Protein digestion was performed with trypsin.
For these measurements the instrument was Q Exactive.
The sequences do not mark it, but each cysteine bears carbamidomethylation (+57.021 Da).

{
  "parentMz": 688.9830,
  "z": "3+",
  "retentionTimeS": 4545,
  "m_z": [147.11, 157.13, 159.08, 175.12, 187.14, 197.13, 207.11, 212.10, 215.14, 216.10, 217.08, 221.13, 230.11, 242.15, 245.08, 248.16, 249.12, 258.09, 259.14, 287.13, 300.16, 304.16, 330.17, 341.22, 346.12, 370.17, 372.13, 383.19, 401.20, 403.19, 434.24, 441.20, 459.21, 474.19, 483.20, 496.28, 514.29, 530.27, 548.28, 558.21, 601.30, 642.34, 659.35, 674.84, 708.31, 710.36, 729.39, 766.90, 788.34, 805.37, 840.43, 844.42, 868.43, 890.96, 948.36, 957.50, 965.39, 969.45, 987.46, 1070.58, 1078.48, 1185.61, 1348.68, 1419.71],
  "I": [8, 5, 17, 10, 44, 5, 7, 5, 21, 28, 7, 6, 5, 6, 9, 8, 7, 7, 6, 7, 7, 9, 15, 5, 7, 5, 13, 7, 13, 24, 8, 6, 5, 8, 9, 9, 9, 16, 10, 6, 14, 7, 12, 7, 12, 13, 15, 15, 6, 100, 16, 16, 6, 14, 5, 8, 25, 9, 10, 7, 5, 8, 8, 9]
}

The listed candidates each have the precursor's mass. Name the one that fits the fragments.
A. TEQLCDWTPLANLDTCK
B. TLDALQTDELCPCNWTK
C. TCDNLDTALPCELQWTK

Option B. Matched fragment ions of the b and y series: 1 for A, 16 for B and 3 for C.

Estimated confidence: confident, 99%
Ion assignments: 147.11: y1; 248.16: y2; 434.24: y3; 548.28: y4; 708.31: y5; 805.37: y6; 403.19: y6²⁺; 965.39: y7; 483.20: y7²⁺; 1078.48: y8; 215.14: b2; 330.17: b3; 401.20: b4; 514.29: b5; 642.34: b6; 987.46: b9; 530.27: y4-H2O; 788.34: y6-NH3; 197.13: b2-H2O; 383.19: b4-H2O; 496.28: b5-H2O; 969.45: b9-H2O; 187.14: a2; 212.10: int. QT-H2O; 217.08: int. TD; 230.11: int. QT; 242.15: int. LQ; 245.08: int. DE; 258.09: int. CP; 300.16: int. LDA; 346.12: int. TDE; 372.13: int. PCN; 459.21: int. TDEL; 558.21: int. PCNW
Likely co-fragmented peptide: TGGATFLAYDLIDKAPEER (3+, m/z 689.68): 159.08: b2; 175.12: y1; 216.10: b3; 287.13: b4; 304.16: y2; 601.30: y5; 729.39: y6; 844.42: y7; 957.50: y8; 1070.58: y9; 1185.61: y10; 1348.68: y11; 1419.71: y12